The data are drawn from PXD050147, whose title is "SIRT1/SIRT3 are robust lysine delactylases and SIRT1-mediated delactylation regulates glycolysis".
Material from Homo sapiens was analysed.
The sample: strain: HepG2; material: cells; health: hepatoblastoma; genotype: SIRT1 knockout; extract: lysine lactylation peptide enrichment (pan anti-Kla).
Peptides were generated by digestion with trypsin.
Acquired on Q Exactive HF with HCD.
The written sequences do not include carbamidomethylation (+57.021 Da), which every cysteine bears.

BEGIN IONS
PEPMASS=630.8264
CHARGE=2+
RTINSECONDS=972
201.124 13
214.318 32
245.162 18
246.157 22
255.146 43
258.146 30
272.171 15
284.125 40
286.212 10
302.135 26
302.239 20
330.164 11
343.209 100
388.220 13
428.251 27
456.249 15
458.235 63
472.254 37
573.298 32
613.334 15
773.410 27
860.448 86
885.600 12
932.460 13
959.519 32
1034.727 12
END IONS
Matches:
#1 ATEVSK[+72.0211]TPEAR (probable)
Formula: C52H89N15O21
Monoisotopic mass: 1259.6357 Da
Error: +2.0 ppm
Explained intensity: 41%
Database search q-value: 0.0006
Protein match: Melanoma-associated antigen D2 (MAGED2, Q9UNF1)
Residues: 66-76
Precursor neutral mass: 1259.638 Da
Order not fixed by the main ion series: A1-E3, P8-E9, A10-R11
Fragment assignments: 246.16 y2; 284.13 b3-H2O; 302.14 b3; 330.16 internal TEV; 472.25 y4; 573.30 y5; 773.41 y6; 860.45 y7; 959.52 y8